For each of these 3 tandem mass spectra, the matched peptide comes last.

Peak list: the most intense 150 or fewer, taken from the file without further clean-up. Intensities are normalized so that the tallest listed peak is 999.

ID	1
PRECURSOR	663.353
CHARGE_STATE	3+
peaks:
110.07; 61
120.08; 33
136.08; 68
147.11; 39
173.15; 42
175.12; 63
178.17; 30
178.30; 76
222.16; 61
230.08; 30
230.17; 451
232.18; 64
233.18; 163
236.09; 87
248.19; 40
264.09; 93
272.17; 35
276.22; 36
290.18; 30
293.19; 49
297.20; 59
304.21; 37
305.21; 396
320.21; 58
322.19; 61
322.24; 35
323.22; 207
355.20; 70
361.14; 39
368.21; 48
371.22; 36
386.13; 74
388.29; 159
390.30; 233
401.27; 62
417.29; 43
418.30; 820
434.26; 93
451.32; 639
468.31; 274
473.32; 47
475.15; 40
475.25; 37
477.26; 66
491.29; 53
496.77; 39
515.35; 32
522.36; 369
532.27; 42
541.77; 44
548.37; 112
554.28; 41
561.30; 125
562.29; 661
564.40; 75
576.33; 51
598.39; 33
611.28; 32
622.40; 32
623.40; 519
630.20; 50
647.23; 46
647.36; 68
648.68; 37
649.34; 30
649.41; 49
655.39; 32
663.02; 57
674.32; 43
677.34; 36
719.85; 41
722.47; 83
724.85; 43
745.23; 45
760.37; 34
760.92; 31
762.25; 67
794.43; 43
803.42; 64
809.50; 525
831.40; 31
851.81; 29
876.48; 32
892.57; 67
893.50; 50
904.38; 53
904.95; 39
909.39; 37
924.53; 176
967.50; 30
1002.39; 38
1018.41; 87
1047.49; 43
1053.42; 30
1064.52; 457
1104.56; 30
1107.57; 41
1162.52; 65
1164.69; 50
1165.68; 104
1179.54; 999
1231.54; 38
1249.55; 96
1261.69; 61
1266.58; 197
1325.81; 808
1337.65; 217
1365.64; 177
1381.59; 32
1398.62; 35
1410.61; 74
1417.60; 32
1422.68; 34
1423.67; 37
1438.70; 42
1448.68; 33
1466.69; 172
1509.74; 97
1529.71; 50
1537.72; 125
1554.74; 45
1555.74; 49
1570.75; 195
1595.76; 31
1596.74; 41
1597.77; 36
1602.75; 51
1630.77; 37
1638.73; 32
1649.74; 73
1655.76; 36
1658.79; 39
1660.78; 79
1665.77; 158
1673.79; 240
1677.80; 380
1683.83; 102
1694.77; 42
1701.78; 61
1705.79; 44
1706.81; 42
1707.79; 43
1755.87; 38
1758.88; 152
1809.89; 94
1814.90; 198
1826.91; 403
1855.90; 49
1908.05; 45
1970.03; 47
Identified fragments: y1 +K[+304.2071] 451.32 | y2 +A 522.36 | y3 +T 623.40 | y4 +V 722.47 | y5 +S 809.50 | y6 +D 924.53 | y11 1570.75 | b1 +[+304.2071]-L 418.30 | b2 +P 515.35 | b5++ +C[+45.9877]RE 475.25 | b6 +D 1064.52 | b7 +D 1179.54 | b8 +S 1266.58 | b9 +V 1365.64 | b10 +T 1466.69 | b11 +A 1537.72 | b4-NH3 803.42 | b6-NH3 1047.49 | b7-NH3 1162.52 | b8-NH3 1249.55 | b9-H2O++ 674.32 | b10-H2O 1448.68 | b10-H2O++ 724.85 | b11-H2O++ 760.37 | a1 390.30 | a9 1337.65 | a10 1438.70 | a11 1509.74 | PC[+45.9877]RED internal 647.23 | PC[+45.9877]REDD internal 762.25 | whole tag 305.21
Match: [+304.2071]-LPC[+45.9877]REDDSVTAK[+304.2071]
How sure: highly likely
Also possible: none in contention

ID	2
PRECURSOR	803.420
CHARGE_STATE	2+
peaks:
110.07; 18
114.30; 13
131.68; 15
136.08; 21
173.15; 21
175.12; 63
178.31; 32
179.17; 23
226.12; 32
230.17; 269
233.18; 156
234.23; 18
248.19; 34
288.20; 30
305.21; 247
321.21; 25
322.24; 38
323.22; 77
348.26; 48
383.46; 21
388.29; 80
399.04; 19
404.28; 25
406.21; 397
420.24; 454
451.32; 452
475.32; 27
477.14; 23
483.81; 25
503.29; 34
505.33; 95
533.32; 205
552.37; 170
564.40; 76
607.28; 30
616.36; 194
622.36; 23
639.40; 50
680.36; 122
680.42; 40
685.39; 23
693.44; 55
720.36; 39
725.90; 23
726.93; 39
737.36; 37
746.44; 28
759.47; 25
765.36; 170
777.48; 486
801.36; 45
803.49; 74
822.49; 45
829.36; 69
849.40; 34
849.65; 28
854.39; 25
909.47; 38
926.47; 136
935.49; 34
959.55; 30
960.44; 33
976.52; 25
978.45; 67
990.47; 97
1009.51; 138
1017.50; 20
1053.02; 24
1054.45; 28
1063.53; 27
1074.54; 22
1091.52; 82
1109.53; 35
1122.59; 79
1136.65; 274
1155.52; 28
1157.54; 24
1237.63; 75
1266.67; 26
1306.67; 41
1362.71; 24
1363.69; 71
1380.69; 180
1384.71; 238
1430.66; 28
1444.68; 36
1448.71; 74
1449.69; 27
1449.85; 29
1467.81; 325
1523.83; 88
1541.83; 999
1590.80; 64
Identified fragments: y1 +K[+304.2071] 451.32 | y2 +T 552.37 | y3 +Q 680.42 | y4 +P 777.48 | y5 +C[+45.9877] 926.47 | b1 +[+304.2071]-D 420.24 | b2 +I 533.32 | b3 +M[+15.9949] 680.36 | b4 +C[+45.9877] 829.36 | b7 +PQT 1155.52 | y4-H2O 759.47 | y6-CH4SO 1009.51 | y7-CH4SO 1122.59 | b3-CH4SO 616.36 | b4-CH4SO 765.36 | b6-CH4SO 990.47 | b7-CH4SO 1091.52 | a2 505.33 | a4 801.36 | whole tag 305.21
Match: [+304.2071]-DIM[+15.9949]C[+45.9877]PQTK[+304.2071]
How sure: highly likely
Also possible: none in contention

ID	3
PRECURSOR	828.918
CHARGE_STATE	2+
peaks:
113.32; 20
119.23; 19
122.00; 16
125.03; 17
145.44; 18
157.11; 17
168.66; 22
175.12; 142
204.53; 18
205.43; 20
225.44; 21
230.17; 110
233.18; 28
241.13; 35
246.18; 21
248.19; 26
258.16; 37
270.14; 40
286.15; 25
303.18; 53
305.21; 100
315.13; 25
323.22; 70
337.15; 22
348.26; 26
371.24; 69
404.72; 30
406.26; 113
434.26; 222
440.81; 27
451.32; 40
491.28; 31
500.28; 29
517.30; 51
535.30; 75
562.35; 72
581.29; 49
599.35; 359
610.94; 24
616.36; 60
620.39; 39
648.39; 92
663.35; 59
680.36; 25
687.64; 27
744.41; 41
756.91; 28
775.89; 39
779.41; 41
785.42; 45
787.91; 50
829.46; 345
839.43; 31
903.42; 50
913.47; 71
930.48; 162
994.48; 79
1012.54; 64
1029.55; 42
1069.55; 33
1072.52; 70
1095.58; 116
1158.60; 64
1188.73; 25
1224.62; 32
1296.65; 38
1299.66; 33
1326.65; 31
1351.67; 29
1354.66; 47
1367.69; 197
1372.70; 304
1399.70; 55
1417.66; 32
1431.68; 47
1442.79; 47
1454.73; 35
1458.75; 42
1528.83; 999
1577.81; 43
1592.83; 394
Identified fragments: y1 +R 175.12 | y5 663.35 | b1 +[TMTpro]-E 434.26 | b2 +M[Oxidation] 581.29 | b3 +V 680.36 | b6 +QAD 994.48 | y1-H2O 157.11 | y2-CH4SO 258.16 | y3-CH4SO 371.24 | y4-CH4SO 500.28 | y5-CH4SO 599.35 | y8-CH4SO 913.47 | y9-CH4SO 1012.54 | b2-CH4SO 517.30 | b3-CH4SO 616.36 | b4-CH4SO 744.41 | b6-CH4SO 930.48 | b7-CH4SO 1029.55 | b8-CH4SO 1158.60 | a1 406.26 | whole tag 305.21
Match: [TMTpro]-EM[Oxidation]VQADVELM[Oxidation]R
How sure: highly likely
Also possible: none in contention

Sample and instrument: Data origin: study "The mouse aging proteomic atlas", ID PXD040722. The specimen is from Mus musculus. Proteomic atlas of aging across eight mouse tissues (aorta, brain, heart, kidney, liver, lung, gastrocnemius muscle, abdominal skin) from male mice aged 6, 15, 24 and 30 months, with 4 biological replicates per age. Whole-tissue lysates and, for five tissues, a low-soluble protein-enriched fraction were analysed with TMT16plex labelling, so each multiplexed run combines all ages. Enzymatic digestion was performed using trypsin. Source instrument: Orbitrap Fusion Lumos.